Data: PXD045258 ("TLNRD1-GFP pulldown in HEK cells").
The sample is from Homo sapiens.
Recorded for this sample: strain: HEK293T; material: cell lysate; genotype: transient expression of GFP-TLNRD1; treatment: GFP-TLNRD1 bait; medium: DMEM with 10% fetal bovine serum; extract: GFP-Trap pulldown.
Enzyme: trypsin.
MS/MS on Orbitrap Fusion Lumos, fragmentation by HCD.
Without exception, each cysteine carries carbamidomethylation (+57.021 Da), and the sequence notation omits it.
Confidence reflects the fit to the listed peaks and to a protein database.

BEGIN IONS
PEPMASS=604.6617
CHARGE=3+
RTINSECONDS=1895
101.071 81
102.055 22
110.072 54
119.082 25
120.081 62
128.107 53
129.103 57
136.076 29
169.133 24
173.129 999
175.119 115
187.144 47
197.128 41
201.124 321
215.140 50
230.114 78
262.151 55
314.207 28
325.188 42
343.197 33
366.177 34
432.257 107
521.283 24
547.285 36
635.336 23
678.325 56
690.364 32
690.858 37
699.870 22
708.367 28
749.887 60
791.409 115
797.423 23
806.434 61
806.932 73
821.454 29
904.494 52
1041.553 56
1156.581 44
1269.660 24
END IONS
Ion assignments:
- y1, 175.119
- y3, 432.257
- y4, 547.285
- y5, 678.325
- y6, 791.409
- y7, 904.494
- y8, 1041.553
- y8²⁺, 521.283
- y9, 1156.581
- y10, 1269.660
- y10²⁺, 635.336
- y12²⁺, 749.887
- y13²⁺, 806.434
- b2, 201.124
- b3, 314.207
- b12²⁺, 690.858
- y11-H2O²⁺, 690.364
- y13-H2O²⁺, 797.423
- a2, 173.129
- internal-LT-CO, 187.144
- internal-LT-H2O, 197.128
- internal-LT, 215.140
- internal-TQ, 230.114
- internal-LTQ-H2O, 325.188
- internal-LTQ, 343.197
- internal-IDH, 366.177
- imm(Q), 101.071
- imm(E), 102.055
- imm(H), 110.072
- y13²⁺ iso1, 806.932
Proposed sequence: SILTQIDHILMDKER (99%)
Modifications: none; Molecular formula: C78H134N22O25S; Precursor error: +1.2 ppm; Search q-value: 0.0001; From protein: Protein AATF (AATF, Q9NY61); Residues: 391-405; Species: Homo sapiens; Observed mass: 1810.963 Da; Stretches of unproven order: S1-I2, T4-Q5, K13-E14